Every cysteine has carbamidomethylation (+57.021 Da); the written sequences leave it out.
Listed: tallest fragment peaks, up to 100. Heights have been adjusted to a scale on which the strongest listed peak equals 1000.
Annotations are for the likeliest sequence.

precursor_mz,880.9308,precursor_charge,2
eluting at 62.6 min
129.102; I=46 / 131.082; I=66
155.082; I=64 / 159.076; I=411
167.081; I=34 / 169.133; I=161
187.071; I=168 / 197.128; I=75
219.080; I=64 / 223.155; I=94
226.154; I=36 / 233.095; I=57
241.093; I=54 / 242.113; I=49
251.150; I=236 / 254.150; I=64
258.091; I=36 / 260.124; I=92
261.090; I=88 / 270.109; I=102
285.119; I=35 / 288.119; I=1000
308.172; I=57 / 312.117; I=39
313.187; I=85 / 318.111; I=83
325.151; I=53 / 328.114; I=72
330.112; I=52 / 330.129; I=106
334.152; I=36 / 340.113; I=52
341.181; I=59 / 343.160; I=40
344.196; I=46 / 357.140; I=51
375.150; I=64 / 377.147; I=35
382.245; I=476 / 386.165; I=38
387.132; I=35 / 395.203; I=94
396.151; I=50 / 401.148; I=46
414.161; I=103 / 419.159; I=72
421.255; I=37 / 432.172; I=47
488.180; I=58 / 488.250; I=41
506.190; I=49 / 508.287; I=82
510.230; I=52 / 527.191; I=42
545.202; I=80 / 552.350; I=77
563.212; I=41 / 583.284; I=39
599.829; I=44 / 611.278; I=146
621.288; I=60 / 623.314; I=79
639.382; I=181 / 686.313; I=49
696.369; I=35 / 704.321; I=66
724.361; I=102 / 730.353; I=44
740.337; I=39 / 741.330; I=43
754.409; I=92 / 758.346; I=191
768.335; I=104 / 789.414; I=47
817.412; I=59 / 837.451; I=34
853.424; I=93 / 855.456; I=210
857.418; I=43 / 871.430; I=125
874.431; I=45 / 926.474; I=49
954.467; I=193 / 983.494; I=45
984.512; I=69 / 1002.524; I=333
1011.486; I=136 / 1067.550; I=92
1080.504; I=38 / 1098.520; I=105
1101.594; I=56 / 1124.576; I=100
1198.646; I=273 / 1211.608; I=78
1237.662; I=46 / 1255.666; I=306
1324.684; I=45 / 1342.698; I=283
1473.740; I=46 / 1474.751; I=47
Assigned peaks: y3 +HII at 382.245; y5 +GI at 552.350; y6 +S at 639.382; y7 +D at 754.409; y8 +T at 855.456; y9 +F at 1002.524; y10 +V at 1101.594; y11 +P at 1198.646; y11++ at 599.829; y12 +G at 1255.666; y13 +S at 1342.698; y14 +M at 1473.740; b2 +TG at 159.076; b3 +E at 288.119; b4 +M at 419.159; b5 +S at 506.190; b6 +G at 563.212; y8-H2O at 837.451; y9-H2O at 984.512; y12-H2O at 1237.662; y13-H2O at 1324.684; b3-H2O at 270.109; b4-H2O at 401.148; b5-H2O at 488.180; b6-H2O at 545.202; b8-H2O at 741.330; a2 at 131.082; a3 at 260.124; internal GP at 155.082; internal PV-CO at 169.133; internal GE at 187.071; internal PV at 197.128; internal MS at 219.080; internal IH-CO at 223.155; internal EM-CO at 233.095; internal SGP at 242.113; internal IH at 251.150; internal GPV at 254.150; internal EM at 261.090; internal GIH at 308.172; internal GEM at 318.111; internal SGPV at 341.181; internal PVF at 344.196; internal SGIH at 395.203; internal GIHI at 421.255; y14 iso1 at 1474.751
Putative peptide: TGEMSGPVFTDSGIHII, 99%
Molecular formula: C77H121N19O26S
Precursor mass error: +1.1 ppm
Explained intensity: 63%

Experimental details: The sample was prepared from Homo sapiens. Ions fragmented via HCD.